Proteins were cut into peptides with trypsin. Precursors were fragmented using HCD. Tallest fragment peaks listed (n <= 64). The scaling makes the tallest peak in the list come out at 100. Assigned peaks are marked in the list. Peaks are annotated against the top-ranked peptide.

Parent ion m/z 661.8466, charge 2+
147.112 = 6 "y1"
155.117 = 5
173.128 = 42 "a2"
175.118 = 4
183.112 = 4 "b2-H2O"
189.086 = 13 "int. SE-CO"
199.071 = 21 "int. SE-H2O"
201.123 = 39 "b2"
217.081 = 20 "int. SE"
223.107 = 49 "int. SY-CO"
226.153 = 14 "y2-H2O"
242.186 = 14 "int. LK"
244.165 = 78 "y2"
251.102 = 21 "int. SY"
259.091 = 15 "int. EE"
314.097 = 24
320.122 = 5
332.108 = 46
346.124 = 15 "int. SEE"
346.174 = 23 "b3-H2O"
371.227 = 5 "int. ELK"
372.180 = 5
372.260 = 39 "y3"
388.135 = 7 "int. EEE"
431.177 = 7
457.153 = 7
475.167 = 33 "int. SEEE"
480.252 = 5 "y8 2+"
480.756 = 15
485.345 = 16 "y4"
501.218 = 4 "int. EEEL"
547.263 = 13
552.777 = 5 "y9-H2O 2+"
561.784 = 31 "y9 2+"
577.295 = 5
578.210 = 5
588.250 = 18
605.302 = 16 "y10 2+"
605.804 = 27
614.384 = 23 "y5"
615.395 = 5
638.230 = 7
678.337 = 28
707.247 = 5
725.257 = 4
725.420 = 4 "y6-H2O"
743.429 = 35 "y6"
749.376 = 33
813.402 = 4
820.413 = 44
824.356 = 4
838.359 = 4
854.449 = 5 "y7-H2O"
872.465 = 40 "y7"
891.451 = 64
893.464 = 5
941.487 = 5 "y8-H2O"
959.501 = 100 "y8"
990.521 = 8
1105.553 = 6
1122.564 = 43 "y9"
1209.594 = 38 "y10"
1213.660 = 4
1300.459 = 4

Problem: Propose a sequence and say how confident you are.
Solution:
* LSYSEEELKPK (99%)

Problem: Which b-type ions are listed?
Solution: b2.

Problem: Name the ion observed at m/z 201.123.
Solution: The m/z 201.123 peak is b2, meaning the first 2 residues (LS), charge 1+.

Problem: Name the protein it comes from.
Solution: Swiss Army Knife 2H phosphoesterase domain-containing protein (B9G79_08870, A0A1Z3N891, Bdellovibrio bacteriovorus), residues 28 to 38.

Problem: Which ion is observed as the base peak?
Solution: You are looking at y8 at m/z 959.501, which corresponds to the last 8 residues (SEEELKPK), charge 1+.